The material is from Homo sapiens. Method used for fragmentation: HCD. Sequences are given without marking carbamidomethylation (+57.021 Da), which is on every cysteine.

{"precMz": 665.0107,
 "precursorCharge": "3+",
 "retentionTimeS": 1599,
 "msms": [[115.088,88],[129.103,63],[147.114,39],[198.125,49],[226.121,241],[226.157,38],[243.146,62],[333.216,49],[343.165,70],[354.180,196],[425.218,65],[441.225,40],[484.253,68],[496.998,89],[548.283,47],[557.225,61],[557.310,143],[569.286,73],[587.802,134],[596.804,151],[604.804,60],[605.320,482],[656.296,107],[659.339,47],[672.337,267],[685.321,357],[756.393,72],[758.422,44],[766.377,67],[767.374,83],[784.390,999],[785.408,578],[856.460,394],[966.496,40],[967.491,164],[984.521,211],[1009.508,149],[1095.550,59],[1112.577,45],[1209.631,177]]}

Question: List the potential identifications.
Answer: KPSENEVPQQAIDSHSVK [confident]

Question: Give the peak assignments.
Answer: 784.390 (b(7)), 605.320 (y(11)++), 856.460 (y(8)), 685.321 (b(6)), 672.337 (y(6)), 226.121 (PQ internal), 984.521 (y(9)), 354.180 (PQQ internal), 1209.631 (y(11)), 967.491 (y(9)-NH3), 596.804 (y(11)-NH3++), 1009.508 (b(9)), 557.310 (y(5)), 656.296 (PSENEV internal), 569.286 (b(10)++), 756.393 (a(7)), 343.165 (b(6)++), 484.253 (y(9)-NH3++), 766.377 (b(7)-H2O), 425.218 (PQQA internal), 129.103 (y(1)-H2O), 557.225 (PSENE internal), 604.804 (b(11)++), 1095.550 (y(10)-NH3), 198.125 (PQ-CO internal), 333.216 (y(3)), 659.339 (parent-NH3+++), 548.283 (y(10)-NH3++), 1112.577 (y(10)), 441.225 (b(8)++), 147.114 (y(1)), 226.157 (b(2))